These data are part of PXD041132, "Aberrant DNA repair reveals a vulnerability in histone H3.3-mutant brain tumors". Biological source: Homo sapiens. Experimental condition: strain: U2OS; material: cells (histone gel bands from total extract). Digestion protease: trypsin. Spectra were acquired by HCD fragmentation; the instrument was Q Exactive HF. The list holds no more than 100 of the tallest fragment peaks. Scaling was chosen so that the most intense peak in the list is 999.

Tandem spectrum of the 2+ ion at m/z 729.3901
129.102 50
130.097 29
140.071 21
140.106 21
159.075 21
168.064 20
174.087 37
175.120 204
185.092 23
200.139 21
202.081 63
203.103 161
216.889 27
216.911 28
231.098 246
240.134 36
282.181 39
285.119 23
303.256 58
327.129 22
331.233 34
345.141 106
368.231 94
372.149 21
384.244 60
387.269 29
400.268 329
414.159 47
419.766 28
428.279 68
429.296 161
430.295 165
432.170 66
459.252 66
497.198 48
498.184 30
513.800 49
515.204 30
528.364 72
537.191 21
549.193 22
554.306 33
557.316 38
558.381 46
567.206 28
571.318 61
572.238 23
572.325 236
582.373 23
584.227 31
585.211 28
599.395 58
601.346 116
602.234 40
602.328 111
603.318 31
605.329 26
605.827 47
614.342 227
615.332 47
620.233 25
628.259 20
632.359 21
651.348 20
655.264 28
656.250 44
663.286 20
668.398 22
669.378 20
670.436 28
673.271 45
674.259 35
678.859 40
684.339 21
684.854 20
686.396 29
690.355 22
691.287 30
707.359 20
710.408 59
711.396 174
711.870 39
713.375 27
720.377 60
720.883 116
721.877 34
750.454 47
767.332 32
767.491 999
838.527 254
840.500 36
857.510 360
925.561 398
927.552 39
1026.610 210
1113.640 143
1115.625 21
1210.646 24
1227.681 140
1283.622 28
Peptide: TENSTSAPAAKPKR (99%)
Mods: none | Molecular formula: C60H104N20O22 | Monoisotopic mass: 1456.7634 Da | Mass error: +1.5 ppm | Protein match: Histone H1.0 (H1-0, P07305) | Position in protein: 2-15 | Neutral mass: 1456.766 Da | Residues whose order the peaks leave open: P12-K13
Labelled peaks: 175.120 -> y1; 400.268 -> y3; 528.364 -> y4; 599.395 -> y5; 670.436 -> y6; 767.491 -> y7; 384.244 -> y7^2+; 838.527 -> y8; 419.766 -> y8^2+; 925.561 -> y9; 1026.610 -> y10; 513.800 -> y10^2+; 1113.640 -> y11; 557.316 -> y11^2+; 1227.681 -> y12; 614.342 -> y12^2+; 678.859 -> y13^2+; 231.098 -> b2; 345.141 -> b3; 432.170 -> b4; 691.287 -> b7; 582.373 -> y5-NH3; 750.454 -> y7-NH3; 1210.646 -> y12-NH3; 605.329 -> y12-H2O^2+; 605.827 -> y12-NH3^2+; 327.129 -> b3-H2O; 414.159 -> b4-H2O; 515.204 -> b5-H2O; 602.234 -> b6-H2O; 673.271 -> b7-H2O; 674.259 -> b7-NH3; 203.103 -> a2; 720.377 -> p-H2O^2+; 720.883 -> p-NH3^2+; 159.075 -> internal SA; 174.087 -> internal NS-CO; 200.139 -> internal AK; 202.081 -> internal NS; 240.134 -> internal APA; 368.231 -> internal PAAK